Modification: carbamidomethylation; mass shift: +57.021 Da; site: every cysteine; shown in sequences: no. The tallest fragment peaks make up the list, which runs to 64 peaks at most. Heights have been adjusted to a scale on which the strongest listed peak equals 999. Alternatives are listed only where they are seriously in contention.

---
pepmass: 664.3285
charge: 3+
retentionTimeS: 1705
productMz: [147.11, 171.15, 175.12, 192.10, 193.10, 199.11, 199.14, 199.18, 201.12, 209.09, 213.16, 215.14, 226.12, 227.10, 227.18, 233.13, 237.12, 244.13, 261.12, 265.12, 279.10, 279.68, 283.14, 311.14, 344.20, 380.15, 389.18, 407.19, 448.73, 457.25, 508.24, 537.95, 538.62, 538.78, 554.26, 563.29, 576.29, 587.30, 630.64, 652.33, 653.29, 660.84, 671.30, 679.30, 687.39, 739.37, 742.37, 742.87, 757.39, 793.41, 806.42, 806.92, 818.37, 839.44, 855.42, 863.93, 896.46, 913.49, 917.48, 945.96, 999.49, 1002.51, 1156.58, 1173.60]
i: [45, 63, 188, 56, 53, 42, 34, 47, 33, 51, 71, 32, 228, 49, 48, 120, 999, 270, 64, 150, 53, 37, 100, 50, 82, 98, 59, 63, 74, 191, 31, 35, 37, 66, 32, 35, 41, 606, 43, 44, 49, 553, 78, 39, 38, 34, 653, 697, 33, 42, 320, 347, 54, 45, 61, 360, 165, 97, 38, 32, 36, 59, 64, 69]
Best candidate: TYDKYFPYPEEINRR - very strong, 99%
Chemical formula: C92H131N23O27
Monoisotopic mass: 1989.9585 Da
Precursor error: +2.6 ppm
Source protein: UDP-N-acetylglucosamine 2-epimerase (non-hydrolyzing) (Cthe_2601, A3DIM2)
Species: Acetivibrio thermocellus
Residues the ladder does not order: P9-E10, I12-R14
Annotation:
m/z 175.12: y1
m/z 199.11: PE-CO internal
m/z 209.09: PE-H2O internal
m/z 227.10: PE internal
m/z 233.13: PY-CO internal
m/z 237.12: a2
m/z 244.13: DK internal
m/z 261.12: PY internal
m/z 265.12: b2
m/z 279.10: YD internal
m/z 279.68: y4++
m/z 283.14: YF-CO internal
m/z 311.14: YF internal
m/z 344.20: y5++
m/z 380.15: b3
m/z 407.19: YDK internal
m/z 448.73: y7-NH3++
m/z 457.25: y7++
m/z 508.24: b4
m/z 537.95: y12+++
m/z 538.78: y8++
m/z 554.26: DKYF internal
m/z 576.29: y13+++
m/z 587.30: y9++
m/z 630.64: y14+++
m/z 652.33: y10-NH3++
m/z 653.29: b5-H2O
m/z 660.84: y10++
m/z 671.30: b5
m/z 687.39: y5
m/z 739.37: PEEINR internal
m/z 742.37: y11++
m/z 742.87: y11++ isotope
m/z 806.42: y12++
m/z 806.92: y12++ isotope
m/z 818.37: b6
m/z 855.42: y13-NH3++
m/z 863.93: y13++
m/z 896.46: y7-NH3
m/z 913.49: y7
m/z 1156.58: y9-NH3
m/z 1173.60: y9

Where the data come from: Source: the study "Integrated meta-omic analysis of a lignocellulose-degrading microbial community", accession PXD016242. Sample details: organism: SEM1b microbial consortium (Ruminiclostridium thermocellum, Coprothermobacter proteolyticus, Methanothermobacter thermautotrophicus and others); material: cells from culture; medium: spruce cellulose medium; time: 23 h. Digest: trypsin. Run on Q Exactive, fragmented with HCD.